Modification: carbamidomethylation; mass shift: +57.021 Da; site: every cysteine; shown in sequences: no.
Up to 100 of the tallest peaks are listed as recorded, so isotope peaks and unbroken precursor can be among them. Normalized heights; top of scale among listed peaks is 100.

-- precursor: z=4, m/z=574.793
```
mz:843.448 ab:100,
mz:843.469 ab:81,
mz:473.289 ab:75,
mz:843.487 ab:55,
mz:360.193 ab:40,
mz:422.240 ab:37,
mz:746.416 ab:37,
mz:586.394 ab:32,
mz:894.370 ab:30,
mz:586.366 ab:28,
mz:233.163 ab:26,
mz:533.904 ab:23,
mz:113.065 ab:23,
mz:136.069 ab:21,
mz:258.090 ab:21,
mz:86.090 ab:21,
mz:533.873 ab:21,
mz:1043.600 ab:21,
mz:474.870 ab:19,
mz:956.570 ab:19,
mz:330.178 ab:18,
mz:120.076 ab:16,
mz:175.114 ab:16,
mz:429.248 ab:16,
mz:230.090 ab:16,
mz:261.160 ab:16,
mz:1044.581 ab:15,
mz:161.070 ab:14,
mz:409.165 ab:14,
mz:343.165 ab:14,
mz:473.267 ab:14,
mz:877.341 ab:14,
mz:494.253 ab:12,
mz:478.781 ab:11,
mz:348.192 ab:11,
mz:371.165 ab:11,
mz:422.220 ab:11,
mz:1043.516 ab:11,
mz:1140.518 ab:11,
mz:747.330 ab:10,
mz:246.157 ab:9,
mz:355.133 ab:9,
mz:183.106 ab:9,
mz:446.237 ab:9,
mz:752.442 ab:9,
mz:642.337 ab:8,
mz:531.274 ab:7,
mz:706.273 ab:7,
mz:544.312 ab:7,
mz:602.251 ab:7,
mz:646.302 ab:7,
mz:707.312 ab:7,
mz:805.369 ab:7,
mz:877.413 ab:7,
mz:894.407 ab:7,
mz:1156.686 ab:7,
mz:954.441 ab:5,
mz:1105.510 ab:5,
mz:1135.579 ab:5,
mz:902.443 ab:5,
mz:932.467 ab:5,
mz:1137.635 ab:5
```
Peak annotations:
| m/z | ion |
|---|---|
| 246.16 | y2 +AR |
| 360.19 | y3 +N |
| 473.29 | y4 +L |
| 586.37 | y5 +I |
| 746.42 | y6 +C |
| 843.45 | y7 +P |
| 478.78 | y8(2+) +L |
| 894.37 | b8 |
| 1140.52 | b10 +VF |
| 747.33 | b7-18 |
| 877.34 | b8-17 |
| 343.17 | int NEV |
| 348.19 | int FLS |
Candidates, best first:
#1 GMYGIENEVFLSLPCILNAR 0.90
Calculated mass: 2295.1392 Da; Intensity explained: 34%; Bonds covered: 9 of 19; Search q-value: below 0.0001; Precursor neutral mass: 2295.143 Da

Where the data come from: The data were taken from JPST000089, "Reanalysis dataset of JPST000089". The sample derives from Homo sapiens. Experimental condition: strain: TIG-120; material: dermal fibroblast cells. Digested with trypsin. The mass spectrometer was TripleTOF 5600.